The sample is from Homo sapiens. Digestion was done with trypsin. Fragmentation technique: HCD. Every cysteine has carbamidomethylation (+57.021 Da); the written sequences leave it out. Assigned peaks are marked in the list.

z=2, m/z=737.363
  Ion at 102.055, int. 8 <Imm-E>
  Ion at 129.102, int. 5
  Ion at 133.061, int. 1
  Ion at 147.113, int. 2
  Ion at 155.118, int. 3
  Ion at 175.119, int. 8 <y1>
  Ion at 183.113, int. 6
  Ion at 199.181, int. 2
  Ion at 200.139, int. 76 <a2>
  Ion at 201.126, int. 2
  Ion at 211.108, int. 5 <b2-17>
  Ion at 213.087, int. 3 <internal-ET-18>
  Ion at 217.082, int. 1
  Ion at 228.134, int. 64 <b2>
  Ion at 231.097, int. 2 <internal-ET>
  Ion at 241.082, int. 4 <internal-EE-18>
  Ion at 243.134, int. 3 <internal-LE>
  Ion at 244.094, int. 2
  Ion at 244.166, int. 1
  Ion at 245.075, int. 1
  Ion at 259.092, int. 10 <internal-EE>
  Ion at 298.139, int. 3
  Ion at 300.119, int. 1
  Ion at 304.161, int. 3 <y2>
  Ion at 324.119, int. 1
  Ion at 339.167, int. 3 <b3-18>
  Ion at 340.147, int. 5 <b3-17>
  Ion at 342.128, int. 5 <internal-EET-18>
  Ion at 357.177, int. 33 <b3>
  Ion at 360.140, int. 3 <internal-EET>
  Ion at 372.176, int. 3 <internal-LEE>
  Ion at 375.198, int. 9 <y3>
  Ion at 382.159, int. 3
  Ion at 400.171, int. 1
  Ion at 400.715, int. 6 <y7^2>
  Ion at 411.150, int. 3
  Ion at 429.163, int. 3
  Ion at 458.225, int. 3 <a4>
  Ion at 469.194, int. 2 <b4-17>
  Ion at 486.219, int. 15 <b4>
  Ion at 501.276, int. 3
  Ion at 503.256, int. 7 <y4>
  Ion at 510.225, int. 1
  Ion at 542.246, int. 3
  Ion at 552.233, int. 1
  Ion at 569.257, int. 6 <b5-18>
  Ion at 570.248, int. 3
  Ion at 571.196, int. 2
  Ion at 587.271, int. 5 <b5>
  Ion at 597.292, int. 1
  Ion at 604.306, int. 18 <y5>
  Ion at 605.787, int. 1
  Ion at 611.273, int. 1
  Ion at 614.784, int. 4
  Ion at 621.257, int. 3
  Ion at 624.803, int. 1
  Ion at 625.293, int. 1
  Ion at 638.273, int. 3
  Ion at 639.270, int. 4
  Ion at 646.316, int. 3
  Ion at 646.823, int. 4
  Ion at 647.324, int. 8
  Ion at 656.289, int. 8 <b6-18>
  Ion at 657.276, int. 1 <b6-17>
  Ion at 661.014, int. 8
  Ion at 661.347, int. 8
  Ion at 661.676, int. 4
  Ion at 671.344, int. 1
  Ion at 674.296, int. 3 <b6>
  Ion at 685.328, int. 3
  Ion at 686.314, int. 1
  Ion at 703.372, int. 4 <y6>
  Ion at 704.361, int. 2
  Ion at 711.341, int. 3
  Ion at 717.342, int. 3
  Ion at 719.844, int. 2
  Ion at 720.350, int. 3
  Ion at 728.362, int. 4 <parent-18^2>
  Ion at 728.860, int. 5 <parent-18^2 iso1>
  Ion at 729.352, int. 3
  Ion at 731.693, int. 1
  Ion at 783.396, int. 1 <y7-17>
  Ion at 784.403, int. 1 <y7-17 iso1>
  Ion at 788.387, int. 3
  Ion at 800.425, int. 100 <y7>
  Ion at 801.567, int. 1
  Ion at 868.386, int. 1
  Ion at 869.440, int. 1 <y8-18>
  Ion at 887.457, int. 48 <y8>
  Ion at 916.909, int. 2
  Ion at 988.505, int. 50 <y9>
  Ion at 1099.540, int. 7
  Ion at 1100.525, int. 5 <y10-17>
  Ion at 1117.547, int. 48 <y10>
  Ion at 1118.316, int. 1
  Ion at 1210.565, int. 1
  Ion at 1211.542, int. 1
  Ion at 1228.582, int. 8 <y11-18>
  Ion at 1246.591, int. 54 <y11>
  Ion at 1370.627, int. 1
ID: NLEETSPVTQAER (0.99)
Modified residues: none
Molecular formula: C60H100N18O25
Intensity explained: 81%
Bond coverage: 11 of 12
From protein: Zinc finger protein 202 (ZNF202, O95125)
Residues: 461-473
Taxon: Homo sapiens
Order not fixed by the main ion series: N1-L2